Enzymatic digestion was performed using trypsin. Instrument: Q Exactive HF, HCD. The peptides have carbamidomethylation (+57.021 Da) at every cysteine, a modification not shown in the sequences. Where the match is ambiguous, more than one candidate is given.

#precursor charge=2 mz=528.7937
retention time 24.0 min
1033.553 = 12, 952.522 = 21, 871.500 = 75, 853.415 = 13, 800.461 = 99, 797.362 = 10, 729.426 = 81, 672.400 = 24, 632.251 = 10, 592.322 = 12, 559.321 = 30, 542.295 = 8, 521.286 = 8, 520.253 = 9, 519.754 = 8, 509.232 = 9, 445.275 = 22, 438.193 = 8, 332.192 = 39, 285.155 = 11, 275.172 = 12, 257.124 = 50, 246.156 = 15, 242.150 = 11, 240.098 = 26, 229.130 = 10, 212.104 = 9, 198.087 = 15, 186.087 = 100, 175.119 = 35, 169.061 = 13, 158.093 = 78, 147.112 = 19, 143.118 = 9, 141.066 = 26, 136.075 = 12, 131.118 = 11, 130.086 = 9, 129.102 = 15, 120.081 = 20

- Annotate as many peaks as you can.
  * 147.112 = y1
* 275.172 = y3
* 332.192 = y4
* 445.275 = y5
* 559.321 = y6
* 672.400 = y7
* 729.426 = y8
* 800.461 = y9
* 871.500 = y10
* 186.087 = b2
* 257.124 = b3
* 129.102 = y1-H2O
* 130.086 = y1-NH3
* 542.295 = y6-NH3
* 169.061 = b2-NH3
* 240.098 = b3-NH3
* 158.093 = a2
* 229.130 = a3
* 242.150 = internal-AGL
* 285.155 = internal-GLN

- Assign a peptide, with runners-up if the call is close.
  1. NAAAGLNLGGAK (confident)

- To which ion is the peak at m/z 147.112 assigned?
  Peak m/z 147.112 -> y1: the last residue (K), charge 1+.